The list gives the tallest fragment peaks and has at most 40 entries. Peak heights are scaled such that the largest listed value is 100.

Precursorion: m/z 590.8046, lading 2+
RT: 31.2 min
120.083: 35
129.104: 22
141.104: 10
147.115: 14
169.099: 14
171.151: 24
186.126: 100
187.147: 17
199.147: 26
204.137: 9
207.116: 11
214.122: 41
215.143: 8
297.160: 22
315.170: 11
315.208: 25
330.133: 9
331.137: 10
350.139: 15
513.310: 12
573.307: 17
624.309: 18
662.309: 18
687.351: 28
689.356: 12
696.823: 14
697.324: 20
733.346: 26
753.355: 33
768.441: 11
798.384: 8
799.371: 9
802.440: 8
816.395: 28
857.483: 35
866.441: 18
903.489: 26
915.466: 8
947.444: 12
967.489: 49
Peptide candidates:
* NVTIETSAM(+15.99)AK (secure)
Modified residues: oxidation on M9; Chemical formula: C48H85N13O19S; Mass error: +11.9 ppm; Intensity explained: 48%; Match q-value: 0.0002; Protein: Dihydrolipoyl dehydrogenase (lpdA, A0AAW9K3A7); Protein's organism: Carnobacterium maltaromaticum; Measured neutral mass: 1179.595 Da
Ions assigned: 186.126 (a2); 967.489 (y9); 214.122 (b2); 753.355 (y7); 903.489 (y9-CH4SO); 129.104 (y1-H2O); 297.160 (b3-H2O); 866.441 (y8); 624.309 (y6); 187.147 (internal TI-CO); 147.115 (y1); 689.356 (y7-CH4SO); 315.170 (b3); 215.143 (internal TI); 802.440 (y8-CH4SO)
Looks chimeric with: KPSTVVSSAVENGSNPAK (3+, m/z 591.32): 315.208 (y3); 513.310 (b5); 573.307 (y6); 687.351 (y7); 816.395 (y8); 857.483 (b9); 915.466 (y9)

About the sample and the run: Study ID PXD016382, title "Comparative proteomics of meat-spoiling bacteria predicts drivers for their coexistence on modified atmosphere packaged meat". Experimental condition: material: bacterial cells; medium: meat simulation medium; time: exponential growth phase. The protease used was trypsin. Acquired on Q Exactive HF-X with HCD.